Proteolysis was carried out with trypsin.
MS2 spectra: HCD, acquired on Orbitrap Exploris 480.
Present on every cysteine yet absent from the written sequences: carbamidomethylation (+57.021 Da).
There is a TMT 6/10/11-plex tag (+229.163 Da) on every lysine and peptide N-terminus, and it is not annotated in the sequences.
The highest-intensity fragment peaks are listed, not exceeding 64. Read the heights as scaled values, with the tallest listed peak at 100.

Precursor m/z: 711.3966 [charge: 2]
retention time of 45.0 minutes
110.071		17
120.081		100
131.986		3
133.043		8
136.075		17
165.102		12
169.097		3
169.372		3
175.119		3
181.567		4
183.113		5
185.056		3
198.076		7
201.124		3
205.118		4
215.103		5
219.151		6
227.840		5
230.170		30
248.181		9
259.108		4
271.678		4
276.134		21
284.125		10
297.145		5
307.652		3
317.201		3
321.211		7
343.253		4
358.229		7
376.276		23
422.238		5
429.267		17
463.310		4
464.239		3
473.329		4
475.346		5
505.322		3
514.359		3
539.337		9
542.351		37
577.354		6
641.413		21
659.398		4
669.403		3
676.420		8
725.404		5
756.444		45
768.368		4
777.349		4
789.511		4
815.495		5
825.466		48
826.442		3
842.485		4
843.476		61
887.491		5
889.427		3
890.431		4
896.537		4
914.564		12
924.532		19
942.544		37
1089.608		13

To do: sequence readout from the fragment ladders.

Taking the precursor at m/z 711.3966 with its charge of 2+, we get a neutral mass of 1420.779 Da.

The b ions, taken from the N-terminus, build up from a proton (1.007):
b1 358.229: +357.222 = Q with the terminal +229.16
b2 429.267: +71.038 = A
b3 542.351: +113.084 = L/I
b4 641.413: +99.062 = V
b5 756.444: +115.031 = D
b6 843.476: +87.032 = S
b7 942.544: +99.068 = V
b8 1089.608: +147.064 = F
Step from the last b ion to MH+ less water: 314.17 = an unassigned stretch

From these steps alone: QALVDSVF(314.17 Da). L stands for leucine or isoleucine, which have the same mass.

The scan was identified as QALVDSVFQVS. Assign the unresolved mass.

314.17 = QVS (calculated 314.159)
Peptide mass: 1420.776 Da (calculated).

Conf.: 99%
Fragment ions: immonium F 120.081; y2 205.118; internal-VD 215.103; whole tag 230.170; internal-FQ 276.134; b1 358.229; b2 429.267; a3 514.359; b3 542.351; b4 641.413; b5 756.444; b6-H2O 825.466; b6-NH3 826.442; b6 843.476; b7-H2O 924.532; b7 942.544; b8 1089.608